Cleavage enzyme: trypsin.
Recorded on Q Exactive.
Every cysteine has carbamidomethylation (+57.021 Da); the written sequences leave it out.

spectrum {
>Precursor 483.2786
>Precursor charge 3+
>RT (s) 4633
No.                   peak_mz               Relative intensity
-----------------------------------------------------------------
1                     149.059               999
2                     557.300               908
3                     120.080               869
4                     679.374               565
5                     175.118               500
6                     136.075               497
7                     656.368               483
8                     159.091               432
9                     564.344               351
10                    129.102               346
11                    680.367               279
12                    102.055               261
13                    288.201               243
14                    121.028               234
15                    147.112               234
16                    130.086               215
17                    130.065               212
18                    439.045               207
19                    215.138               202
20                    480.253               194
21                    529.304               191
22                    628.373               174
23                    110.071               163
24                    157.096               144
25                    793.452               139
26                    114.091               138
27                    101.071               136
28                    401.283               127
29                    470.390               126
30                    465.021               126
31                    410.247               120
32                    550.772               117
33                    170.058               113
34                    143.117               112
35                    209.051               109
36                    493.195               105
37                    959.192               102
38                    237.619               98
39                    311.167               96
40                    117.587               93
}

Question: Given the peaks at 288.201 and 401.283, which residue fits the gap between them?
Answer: Measured gap 113.082 versus residue mass 113.084: a match to leucine or isoleucine (L/I).

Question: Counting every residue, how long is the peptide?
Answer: It contains 12 residues.

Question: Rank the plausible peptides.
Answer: RVATEVLDYILR
Assignment confidence: 0.99
Other candidates: nothing close

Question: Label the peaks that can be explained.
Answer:
m/z 557.300: b5
m/z 120.080: b2-NH3^2
m/z 679.374: y5
m/z 175.118: y1
m/z 136.075: imm. Y
m/z 656.368: b6
m/z 564.344: y4
m/z 102.055: imm. E
m/z 288.201: y2
m/z 529.304: a5
m/z 628.373: a6
m/z 401.283: y3
m/z 410.247: b4-H2O

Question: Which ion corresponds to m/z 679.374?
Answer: At m/z 679.374 the ion is y5, which denotes the last 5 residues (DYILR), charge 1+.

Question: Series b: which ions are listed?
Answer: b5 and b6.

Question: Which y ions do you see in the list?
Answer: y1, y2, y3, y4 and y5.